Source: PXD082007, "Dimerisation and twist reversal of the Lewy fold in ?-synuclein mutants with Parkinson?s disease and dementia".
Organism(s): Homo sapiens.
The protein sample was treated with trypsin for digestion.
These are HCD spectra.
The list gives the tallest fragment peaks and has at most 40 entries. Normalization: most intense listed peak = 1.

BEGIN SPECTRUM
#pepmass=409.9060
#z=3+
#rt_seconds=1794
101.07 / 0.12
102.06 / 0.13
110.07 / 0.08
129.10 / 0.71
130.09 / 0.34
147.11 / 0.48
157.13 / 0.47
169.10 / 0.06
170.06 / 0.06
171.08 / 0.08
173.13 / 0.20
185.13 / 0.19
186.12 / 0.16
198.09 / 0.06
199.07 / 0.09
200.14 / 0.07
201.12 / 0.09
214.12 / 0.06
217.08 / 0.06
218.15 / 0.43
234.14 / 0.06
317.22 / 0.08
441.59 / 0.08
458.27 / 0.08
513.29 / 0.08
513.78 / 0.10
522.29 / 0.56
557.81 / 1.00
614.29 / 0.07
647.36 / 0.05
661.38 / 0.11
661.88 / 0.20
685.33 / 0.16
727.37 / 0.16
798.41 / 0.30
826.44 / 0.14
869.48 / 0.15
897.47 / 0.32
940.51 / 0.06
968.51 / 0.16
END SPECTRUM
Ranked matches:
1. LAQERAEIVAK [99%]
Molecular formula: C53H94N16O17
Mass error: -1.7 ppm
Share of listed intensity explained: 65%
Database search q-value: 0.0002
From protein: USP6 N-terminal-like protein (USP6NL, Q92738)
Fragment matches: 101.07 is imm. Q | 102.06 is imm. E | 129.10 is y1-H2O | 130.09 is y1-NH3 | 147.11 is y1 | 157.13 is a2 | 185.13 is b2 | 200.14 is y2-H2O | 201.12 is y2-NH3 | 218.15 is y2 | 317.22 is y3 | 513.29 is y9-H2O 2+ | 513.78 is y9-NH3 2+ | 522.29 is y9 2+ | 557.81 is y10 2+ | 798.41 is b7